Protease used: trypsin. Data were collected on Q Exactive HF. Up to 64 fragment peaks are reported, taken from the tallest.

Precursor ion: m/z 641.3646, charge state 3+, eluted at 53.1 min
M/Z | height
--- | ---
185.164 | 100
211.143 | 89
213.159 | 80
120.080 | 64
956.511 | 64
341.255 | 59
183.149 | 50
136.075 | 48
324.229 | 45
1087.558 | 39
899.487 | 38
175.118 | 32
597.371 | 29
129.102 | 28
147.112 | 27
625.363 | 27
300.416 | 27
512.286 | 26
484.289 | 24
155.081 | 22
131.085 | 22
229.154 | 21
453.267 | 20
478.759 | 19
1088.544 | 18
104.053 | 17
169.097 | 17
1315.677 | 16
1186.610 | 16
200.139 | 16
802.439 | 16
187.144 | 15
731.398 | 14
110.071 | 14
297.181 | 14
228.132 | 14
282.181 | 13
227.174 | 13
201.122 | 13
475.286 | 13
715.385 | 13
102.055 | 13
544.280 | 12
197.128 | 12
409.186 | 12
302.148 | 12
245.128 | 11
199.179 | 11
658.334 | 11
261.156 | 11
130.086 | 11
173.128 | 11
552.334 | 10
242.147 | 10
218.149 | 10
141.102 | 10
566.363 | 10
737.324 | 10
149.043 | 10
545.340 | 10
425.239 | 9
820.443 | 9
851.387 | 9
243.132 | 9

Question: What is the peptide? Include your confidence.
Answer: LVAPLIEVMGPAADELKR 99%

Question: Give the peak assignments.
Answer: 102.055 immonium E; 104.053 immonium M; 175.118 y(1); 185.164 a(2); 200.139 y(3)-NH3^2+; 213.159 b(2); 282.181 int APL; 324.229 int PLI; 453.267 int PLIE; 478.759 y(9)^2+; 544.280 y(10)^2+; 545.340 y(4); 552.334 int PLIEV; 658.334 y(12)^2+; 731.398 y(6); 802.439 y(7); 899.487 y(8); 956.511 y(9); 1087.558 y(10); 1186.610 y(11); 1315.677 y(12)